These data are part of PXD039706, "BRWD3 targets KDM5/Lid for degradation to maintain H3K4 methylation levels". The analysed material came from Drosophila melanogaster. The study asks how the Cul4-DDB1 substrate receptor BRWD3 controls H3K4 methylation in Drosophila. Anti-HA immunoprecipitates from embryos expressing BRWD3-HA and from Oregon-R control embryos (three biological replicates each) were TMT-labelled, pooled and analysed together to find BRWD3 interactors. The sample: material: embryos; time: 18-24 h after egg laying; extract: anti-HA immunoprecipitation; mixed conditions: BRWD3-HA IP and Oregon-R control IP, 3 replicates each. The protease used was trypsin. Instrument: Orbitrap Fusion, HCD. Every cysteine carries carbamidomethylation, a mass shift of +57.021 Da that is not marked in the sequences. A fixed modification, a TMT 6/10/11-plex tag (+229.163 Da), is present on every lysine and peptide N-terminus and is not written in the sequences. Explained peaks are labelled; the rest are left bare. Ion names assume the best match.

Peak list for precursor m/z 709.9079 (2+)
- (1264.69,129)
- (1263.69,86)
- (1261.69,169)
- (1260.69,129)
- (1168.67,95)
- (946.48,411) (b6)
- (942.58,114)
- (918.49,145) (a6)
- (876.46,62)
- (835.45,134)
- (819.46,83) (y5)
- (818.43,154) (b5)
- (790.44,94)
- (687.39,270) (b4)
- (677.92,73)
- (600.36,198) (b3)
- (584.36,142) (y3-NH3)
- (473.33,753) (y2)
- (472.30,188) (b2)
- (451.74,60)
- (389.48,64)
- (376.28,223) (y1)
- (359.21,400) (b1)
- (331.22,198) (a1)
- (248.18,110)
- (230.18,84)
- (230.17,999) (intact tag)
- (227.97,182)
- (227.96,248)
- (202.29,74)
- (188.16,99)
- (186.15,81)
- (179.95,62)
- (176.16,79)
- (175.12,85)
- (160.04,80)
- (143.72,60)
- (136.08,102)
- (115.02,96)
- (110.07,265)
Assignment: ELQSMQPK, 0.99
Chemical formula: C56[13C]8H109N13[15N]2O18S
Monoisotopic mass: 1417.8005 Da
Precursor mass error: +0.5 ppm
Intensity explained: 59%
Bond coverage: 7 of 7
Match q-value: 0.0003
Organism: Drosophila melanogaster
Precursor neutral mass: 1417.801 Da